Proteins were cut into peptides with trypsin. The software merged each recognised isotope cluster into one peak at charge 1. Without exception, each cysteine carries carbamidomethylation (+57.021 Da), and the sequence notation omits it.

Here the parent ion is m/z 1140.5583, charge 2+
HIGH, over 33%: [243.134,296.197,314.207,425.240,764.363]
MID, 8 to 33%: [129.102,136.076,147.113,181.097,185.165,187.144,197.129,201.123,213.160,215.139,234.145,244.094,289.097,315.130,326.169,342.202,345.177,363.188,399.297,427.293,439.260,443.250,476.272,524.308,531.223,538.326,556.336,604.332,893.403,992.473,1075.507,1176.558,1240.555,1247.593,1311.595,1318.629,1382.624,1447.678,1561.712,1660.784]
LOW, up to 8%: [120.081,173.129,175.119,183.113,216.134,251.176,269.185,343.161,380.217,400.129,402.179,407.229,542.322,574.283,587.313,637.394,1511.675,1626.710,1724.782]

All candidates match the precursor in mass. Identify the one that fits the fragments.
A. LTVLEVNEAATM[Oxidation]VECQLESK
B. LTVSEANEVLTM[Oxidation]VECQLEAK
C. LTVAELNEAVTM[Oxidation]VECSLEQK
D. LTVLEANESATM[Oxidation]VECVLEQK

Choose A, LTVLEVNEAATM[Oxidation]VECQLESK.

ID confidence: 0.99
Peaks accounted for: 129.102 y1-H2O | 147.113 y1 | 173.129 int TV-CO | 183.113 int TV-H2O | 185.165 int VL-CO | 187.144 a2 | 197.129 b2-H2O | 201.123 int TV | 213.160 int VL | 215.139 b2 | 216.134 y2-H2O | 234.145 y2 | 243.134 int LE | 244.094 int NE | 289.097 int CQ | 296.197 b3-H2O | 314.207 b3 | 315.130 int NEA | 342.202 int VLE | 343.161 int EVN | 345.177 y3-H2O | 363.188 y3 | 399.297 a4 | 402.179 int CQL | 427.293 b4 | 443.250 int TVLE | 476.272 y4 | 531.223 int ECQL | 538.326 b5-H2O | 556.336 b5 | 604.332 y5 | 637.394 b6-H2O | 764.363 y6 | 893.403 y7 | 992.473 y8 | 1075.507 y19-NH3^2 | 1176.558 y10-CH4SO | 1240.555 y10 | 1247.593 y11-CH4SO | 1311.595 y11 | 1318.629 y12-CH4SO | 1382.624 y12 | 1447.678 y13-CH4SO | 1511.675 y13 | 1561.712 y14-CH4SO | 1660.784 y15-CH4SO | 1724.782 y15